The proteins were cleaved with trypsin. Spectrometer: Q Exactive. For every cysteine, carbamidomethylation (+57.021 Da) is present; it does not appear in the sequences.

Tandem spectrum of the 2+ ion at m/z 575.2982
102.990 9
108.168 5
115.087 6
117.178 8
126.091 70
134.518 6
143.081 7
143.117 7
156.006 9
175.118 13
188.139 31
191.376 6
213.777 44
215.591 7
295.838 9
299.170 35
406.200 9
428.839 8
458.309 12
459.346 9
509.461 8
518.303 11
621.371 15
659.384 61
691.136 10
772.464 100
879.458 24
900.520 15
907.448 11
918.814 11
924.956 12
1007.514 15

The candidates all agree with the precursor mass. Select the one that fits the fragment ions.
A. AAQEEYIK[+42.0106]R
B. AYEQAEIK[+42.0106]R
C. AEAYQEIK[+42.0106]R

A, sequence AAQEEYIK[+42.0106]R. Per candidate, the matched b and y ions number 6 for A, 2 for B and 2 for C.

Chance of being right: 99%
Fragment annotation: a(2) 115.087 | K(ac)-NH3 immonium 126.091 | b(2) 143.081 | K(ac) immonium 143.117 | y(1) 175.118 | y(3) 458.309 | y(4) 621.371 | y(6) 879.458 | y(7) 1007.514